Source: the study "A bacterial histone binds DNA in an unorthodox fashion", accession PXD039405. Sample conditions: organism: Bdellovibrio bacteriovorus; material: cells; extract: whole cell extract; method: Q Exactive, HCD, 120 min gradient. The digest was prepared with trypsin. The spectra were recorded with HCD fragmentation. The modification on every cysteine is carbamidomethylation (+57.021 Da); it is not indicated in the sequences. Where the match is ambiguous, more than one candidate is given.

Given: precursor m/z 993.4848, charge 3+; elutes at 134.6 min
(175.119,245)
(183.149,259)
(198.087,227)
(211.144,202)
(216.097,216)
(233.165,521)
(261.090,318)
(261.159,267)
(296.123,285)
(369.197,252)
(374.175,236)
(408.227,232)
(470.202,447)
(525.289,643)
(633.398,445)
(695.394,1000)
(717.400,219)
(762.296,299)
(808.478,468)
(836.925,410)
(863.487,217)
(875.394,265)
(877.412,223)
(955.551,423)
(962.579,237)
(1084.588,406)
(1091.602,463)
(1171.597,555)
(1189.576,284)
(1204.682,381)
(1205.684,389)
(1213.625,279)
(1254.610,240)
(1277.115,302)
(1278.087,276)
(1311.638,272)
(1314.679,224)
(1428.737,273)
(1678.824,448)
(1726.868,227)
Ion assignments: 175.12 = y1; 183.15 = internal PL-28; 198.09 = b2-18; 211.14 = internal PL; 216.10 = b2; 233.17 = internal FL-28; 261.16 = internal FL; 296.12 = b3-17; 369.20 = y3; 408.23 = b4-18; 470.20 = internal PAWD; 525.29 = y5; 695.39 = y7; 808.48 = y8; 877.41 = b8-18; 955.55 = y9; 1084.59 = y10; 1213.63 = y11; 1277.12 = y22^2; 1314.68 = y12; 1678.82 = y15
Proposed sequence: QSPLPAWDYEISYNTEEFLGIGVGHR (99%)
Mods: none | Chemical formula: C136H196N34O42 | Precursor mass error: +2.7 ppm | Intensity explained: 56% | Bonds covered: 12 of 25 | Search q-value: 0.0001 | Taxon: Bdellovibrio bacteriovorus | Observed mass: 2977.433 Da